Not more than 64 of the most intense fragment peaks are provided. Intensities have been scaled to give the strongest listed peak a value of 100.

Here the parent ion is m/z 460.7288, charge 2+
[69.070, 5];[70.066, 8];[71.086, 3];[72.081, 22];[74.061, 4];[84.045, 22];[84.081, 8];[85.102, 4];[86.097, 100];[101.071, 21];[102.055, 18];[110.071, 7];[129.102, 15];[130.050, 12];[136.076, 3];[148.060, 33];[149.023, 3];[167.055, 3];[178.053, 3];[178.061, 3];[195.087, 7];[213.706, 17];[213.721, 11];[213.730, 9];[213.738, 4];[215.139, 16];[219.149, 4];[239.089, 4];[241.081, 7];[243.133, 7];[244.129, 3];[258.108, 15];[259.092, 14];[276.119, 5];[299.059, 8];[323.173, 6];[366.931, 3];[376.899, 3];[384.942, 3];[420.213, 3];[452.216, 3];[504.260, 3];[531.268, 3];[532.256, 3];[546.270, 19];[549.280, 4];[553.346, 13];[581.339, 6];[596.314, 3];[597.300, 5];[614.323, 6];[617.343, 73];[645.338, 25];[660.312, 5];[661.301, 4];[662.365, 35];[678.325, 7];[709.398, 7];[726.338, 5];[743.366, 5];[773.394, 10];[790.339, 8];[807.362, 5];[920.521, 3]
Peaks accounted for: 148.060 [y1 +E], 276.119 [y2 +Q], 678.325 [y5 +RM[+15.9949]V], 807.362 [y6 +E], 243.133 [b2 +IE], 546.270 [b4 +RM[+15.9949]], 645.338 [b5 +V], 323.173 [b5^2+], 773.394 [b6 +Q], 130.050 [y1-18], 258.108 [y2-18], 259.092 [y2-17], 614.323 [y5-64], 660.312 [y5-18], 661.301 [y5-17], 743.366 [y6-64], 790.339 [y6-17], 581.339 [b5-64], 709.398 [b6-64], 215.139 [a2], 617.343 [a5], 452.216 [precursor-17^2+], 531.268 [int(RM[+15.9949]VQ)], 532.256 [int(ERM[+15.9949]V)], 72.081 [V immonium], 84.045 [E-18 immonium], 86.097 [L/I immonium], 101.071 [Q immonium], 102.055 [E immonium]
Best match: IERM[+15.9949]VQE - 0.99
Chemical formula: C37H65N11O14S; Calculated monoisotopic mass: 919.4433 Da; Precursor error: -0.3 ppm; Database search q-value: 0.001; Peptide ends: one end was not made by the enzyme; Order not shown by the fragments: R3-M4

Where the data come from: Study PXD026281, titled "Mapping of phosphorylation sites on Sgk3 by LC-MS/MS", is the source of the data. In terms of species, the sample is from Homo sapiens. Experimental condition: strain: Sf9 insect cells (expression host); material: purified recombinant Sgk3 protein; extract: GluC digest. Enzymatic digestion was performed using Glu-C. The instrument was Q Exactive. Charge deconvolution was applied to those fragments whose charge was readable.